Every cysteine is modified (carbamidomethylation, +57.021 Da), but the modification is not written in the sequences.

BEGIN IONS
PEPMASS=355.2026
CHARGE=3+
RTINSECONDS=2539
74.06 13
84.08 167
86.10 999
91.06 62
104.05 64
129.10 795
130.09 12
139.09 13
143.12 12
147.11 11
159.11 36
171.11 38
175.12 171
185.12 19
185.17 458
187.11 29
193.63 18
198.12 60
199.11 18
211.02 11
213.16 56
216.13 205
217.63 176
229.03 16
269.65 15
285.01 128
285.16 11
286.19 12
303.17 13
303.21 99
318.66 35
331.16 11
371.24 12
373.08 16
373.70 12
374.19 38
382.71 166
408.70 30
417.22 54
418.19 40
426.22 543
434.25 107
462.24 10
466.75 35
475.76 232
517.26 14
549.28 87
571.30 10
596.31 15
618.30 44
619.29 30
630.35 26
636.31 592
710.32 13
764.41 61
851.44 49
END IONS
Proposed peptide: LVSKSDMKR
Est. probability: 99%
Modified residues: none
Chemical formula: C44H82N14O14S
Calculated monoisotopic mass: 1062.5856 Da
Error: +0.4 ppm
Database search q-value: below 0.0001
From protein: Large ribosomal subunit protein bL35 (rpmI, P66275)
Location: 49-57
Organism: Staphylococcus aureus
Labelled peaks:
ion	m/z
imm L/I	86.10
y5	636.31
y7^2	426.22
a2	185.17
y8^2	475.76
int(SK)	216.13
y3^2	217.63
y1	175.12
imm K-NH3	84.08
y6^2	382.71
y3	434.25
y2	303.21
y4	549.28
imm M	104.05
y6	764.41
int(SK-H2O)	198.12
b2	213.16
y7-H2O^2	417.22
y7	851.44
y5-H2O	618.30
int(SKSD)	418.19
y6-NH3^2	374.19
int(VS-CO)	159.11
y8-H2O^2	466.75
y5^2	318.66
int(VS)	187.11
b6	630.35
int(SKS)	303.17
y6-H2O^2	373.70
y2-NH3	286.19
int(SKS-H2O)	285.16
int(KSD)	331.16

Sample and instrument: In terms of species, the sample is from Staphylococcus aureus. Experimental condition: material: cytoplasmic proteins; method: label-free nanoLC-MS/MS. Proteolytic enzyme: trypsin.